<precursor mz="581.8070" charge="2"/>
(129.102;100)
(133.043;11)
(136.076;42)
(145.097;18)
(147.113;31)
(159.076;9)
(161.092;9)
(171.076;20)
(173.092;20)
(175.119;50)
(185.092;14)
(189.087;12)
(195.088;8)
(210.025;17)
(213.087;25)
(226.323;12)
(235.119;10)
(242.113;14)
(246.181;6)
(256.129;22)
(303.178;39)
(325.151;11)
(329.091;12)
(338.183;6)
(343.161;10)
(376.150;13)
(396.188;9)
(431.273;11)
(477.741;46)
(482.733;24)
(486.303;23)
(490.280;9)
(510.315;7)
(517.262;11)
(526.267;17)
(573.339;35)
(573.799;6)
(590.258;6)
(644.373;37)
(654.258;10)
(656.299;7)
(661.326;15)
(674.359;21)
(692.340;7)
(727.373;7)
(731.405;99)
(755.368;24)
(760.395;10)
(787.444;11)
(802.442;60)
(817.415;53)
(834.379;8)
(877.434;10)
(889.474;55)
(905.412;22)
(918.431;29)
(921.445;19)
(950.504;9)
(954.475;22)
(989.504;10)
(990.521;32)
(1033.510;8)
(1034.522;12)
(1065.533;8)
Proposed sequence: ATTSASASPTLR
ID confidence: 99%
Alternatives: none
PTMs: none
Chemical formula: C47H83N15O19
Calculated monoisotopic mass: 1161.5990 Da
Intensity explained: 34%
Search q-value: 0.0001
Organism: Rattus norvegicus
Precursor neutral mass: 1161.599 Da
Fragment matches:
- a2, 145.097
- b2, 173.092
- y1, 175.119
- b3-H2O, 256.129
- b4-H2O, 343.161
- y4, 486.303
- y5, 573.339
- y6, 644.373
- y7, 731.405
- y8, 802.442
- y9, 889.474
- y10, 990.521

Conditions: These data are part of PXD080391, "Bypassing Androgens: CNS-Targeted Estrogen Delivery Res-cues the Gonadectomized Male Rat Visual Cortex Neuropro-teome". Sample from Rattus norvegicus. The sample: strain: Brown Norway; material: visual cortex; treatment: orchiectomy. Digestion: trypsin. Spectra were acquired on Orbitrap Exploris 480.